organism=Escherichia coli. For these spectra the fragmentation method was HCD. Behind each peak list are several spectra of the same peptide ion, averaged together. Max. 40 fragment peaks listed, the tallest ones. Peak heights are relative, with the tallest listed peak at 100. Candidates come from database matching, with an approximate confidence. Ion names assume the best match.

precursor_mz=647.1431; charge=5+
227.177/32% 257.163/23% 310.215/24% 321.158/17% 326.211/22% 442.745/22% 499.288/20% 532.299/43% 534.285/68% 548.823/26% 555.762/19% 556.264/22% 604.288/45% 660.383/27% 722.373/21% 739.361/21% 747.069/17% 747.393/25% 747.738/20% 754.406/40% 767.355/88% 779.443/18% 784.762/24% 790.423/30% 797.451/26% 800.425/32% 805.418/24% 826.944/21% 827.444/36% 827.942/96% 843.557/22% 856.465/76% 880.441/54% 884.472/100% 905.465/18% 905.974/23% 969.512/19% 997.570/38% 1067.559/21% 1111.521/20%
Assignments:
797.451 y6
442.745 y7++
997.570 y8
499.288 y8++
548.823 y9++
790.423 y14++
905.465 y16++
969.512 y17++
747.069 y20+++
784.762 y21+++
604.288 b5
767.355 b6
880.441 b7
826.944 b14++
739.361 a6
227.177 internal-LL
747.393 y20+++ 13C
747.738 y20+++ 13C2
827.444 b14++ 13C
905.974 y16++ 13C
Best hit: MRTSQYLLSTLKETPADAEVISHQLMLR, probability 90%
Modifications: none
Molecular formula: C140H235N39O44S2
Calculated mass: 3230.6792 Da
Explained intensity: 45%
Cleavages seen: 11 of 27
Protein match: Proline--tRNA ligase (proS, P16659)
Organism: Escherichia coli
Order taken from the database: M1-Q5, S9-L11, E13-T14, P15-E19, H23-R28